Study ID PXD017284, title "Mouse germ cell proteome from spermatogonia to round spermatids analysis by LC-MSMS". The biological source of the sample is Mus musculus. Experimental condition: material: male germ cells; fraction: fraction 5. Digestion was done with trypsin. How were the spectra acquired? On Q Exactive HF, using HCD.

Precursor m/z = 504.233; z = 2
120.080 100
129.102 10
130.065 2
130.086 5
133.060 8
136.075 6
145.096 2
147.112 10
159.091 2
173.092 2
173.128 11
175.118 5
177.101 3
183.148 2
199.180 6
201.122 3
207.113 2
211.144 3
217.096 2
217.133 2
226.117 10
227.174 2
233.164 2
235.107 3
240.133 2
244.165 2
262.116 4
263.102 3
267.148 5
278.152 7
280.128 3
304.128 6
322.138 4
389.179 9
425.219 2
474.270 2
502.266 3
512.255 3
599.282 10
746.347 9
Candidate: GGFFSSFMK
Estimated confidence: 99%
Modifications: none | Calculated mass: 1006.4582 Da | Backbone bonds with an ion: 6 of 8 | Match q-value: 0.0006 | Source protein: Tyrosine-protein kinase ABL2 (Abl2, Q4JIM5) | Position in protein: 651-659 | Protein's organism: Mus musculus | Neutral mass: 1006.451 Da | Residues whose order the peaks leave open: G1-F3
Ion assignments: Imm-F 120.080; y1-H2O 129.102; y1-NH3 130.086; y1 147.112; internal FS-CO 207.113; internal FS-H2O 217.096; internal FS 235.107; b3 262.116; y2 278.152; internal FSS-H2O 304.128; internal FSS 322.138; y3 425.219; y4 512.255; y5 599.282; y6 746.347